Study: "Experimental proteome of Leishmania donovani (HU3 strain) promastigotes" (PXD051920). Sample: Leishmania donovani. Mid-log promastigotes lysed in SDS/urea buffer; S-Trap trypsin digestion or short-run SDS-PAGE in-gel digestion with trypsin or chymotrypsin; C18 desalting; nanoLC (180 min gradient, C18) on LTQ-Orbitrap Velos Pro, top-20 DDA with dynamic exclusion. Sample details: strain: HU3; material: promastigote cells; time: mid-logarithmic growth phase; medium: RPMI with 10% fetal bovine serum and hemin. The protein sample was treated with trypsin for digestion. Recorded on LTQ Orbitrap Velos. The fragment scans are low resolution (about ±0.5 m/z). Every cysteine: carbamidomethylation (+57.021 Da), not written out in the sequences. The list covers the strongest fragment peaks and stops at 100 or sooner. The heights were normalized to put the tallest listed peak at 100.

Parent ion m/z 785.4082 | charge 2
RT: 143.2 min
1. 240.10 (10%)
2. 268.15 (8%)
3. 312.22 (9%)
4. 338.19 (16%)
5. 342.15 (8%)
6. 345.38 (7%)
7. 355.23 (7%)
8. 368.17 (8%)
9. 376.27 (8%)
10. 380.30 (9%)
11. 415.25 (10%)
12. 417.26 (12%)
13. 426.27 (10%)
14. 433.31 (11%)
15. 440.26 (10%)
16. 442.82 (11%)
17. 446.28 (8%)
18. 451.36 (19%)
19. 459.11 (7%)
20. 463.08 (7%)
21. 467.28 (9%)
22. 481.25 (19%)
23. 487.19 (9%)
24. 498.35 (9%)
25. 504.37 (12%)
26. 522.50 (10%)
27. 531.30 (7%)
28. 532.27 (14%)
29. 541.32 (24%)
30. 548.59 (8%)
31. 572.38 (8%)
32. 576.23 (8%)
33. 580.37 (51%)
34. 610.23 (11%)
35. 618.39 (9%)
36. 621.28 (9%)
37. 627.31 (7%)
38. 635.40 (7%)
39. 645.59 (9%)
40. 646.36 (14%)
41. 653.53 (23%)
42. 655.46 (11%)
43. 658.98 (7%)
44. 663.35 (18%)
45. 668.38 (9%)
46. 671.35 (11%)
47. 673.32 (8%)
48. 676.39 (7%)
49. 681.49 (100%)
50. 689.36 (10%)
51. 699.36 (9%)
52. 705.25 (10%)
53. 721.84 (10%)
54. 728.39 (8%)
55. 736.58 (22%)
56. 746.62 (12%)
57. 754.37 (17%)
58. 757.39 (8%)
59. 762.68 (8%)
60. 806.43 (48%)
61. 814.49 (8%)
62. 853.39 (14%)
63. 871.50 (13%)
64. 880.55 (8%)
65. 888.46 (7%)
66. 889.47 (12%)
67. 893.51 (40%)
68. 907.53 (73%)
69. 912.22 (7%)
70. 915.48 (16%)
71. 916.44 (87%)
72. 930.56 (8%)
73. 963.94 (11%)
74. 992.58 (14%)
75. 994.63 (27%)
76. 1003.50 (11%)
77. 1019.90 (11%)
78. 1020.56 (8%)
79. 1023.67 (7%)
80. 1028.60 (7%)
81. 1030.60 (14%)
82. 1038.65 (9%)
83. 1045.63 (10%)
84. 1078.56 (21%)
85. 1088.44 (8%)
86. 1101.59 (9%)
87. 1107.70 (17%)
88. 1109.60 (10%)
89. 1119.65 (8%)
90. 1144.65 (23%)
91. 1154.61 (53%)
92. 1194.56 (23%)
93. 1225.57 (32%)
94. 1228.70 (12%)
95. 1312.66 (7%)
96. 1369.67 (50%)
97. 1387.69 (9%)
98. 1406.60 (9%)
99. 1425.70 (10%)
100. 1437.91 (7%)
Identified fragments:
338.19,y2
451.36,y3
580.37,y4
681.49,y5
893.51,y7
994.63,y8
1154.61,y9
1225.57,y10
1312.66,y11
1369.67,y12
345.38,b4
576.23,b6
889.47,b9
1119.65,b11
433.31,y3-18
663.35,y5-18
676.39,y12-18^2
240.10,b3-18
871.50,b9-18
1101.59,b11-18
Best match: TVGSACTLVTELYR
Posterior probability: 0.99
Close rivals: none
Elemental formula: C67H112N18O23S
Precursor error: +9.6 ppm
Backbone bonds with an ion: 10 of 13
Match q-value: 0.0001